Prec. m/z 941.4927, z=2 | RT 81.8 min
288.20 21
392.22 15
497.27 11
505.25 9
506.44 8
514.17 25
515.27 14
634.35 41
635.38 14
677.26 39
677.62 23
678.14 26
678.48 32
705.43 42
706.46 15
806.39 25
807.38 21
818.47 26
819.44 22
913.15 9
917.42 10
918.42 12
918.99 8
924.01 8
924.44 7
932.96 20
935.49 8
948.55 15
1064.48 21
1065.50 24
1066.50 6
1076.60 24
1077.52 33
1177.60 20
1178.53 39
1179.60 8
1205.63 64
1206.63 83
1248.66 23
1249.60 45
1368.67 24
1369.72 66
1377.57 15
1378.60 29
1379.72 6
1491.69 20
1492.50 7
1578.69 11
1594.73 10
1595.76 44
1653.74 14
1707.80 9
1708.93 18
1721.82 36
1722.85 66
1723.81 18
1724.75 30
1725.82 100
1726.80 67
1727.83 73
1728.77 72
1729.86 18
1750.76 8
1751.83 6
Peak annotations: 288.20 [y2] | 514.17 [y4] | 677.26 [y5] | 806.39 [y6] | 935.49 [y7] | 1064.48 [y8] | 1177.60 [y9] | 1248.66 [y10] | 1377.57 [y11] | 392.22 [b1] | 505.25 [b2] | 634.35 [b3] | 705.43 [b4] | 818.47 [b5] | 1076.60 [b7] | 1205.63 [b8] | 1368.67 [b9] | 1594.73 [b11] | 1707.80 [b12] | 497.27 [y4-NH3] | 917.42 [y7-H2O] | 918.42 [y7-NH3] | 635.38 [b3+i] | 706.46 [b4+i]
Match: [+304.2071]-SLEALEEEYPELR (99%)
Molecular formula: C77[13C]7H133N17[15N]2O29
Mass error: +0.9 ppm
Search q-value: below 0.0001
Precursor neutral mass: 1880.971 Da

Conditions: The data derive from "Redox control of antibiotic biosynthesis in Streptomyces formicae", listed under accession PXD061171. The sample analysed here came from Streptomyces formicae. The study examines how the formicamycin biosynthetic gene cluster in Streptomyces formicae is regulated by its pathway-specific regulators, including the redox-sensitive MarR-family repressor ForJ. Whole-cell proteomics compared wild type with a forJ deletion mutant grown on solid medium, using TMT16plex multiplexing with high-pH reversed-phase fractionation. Digest: trypsin. How were the spectra acquired? On Orbitrap Eclipse, using CID. Fragment tolerance: 0.5 m/z.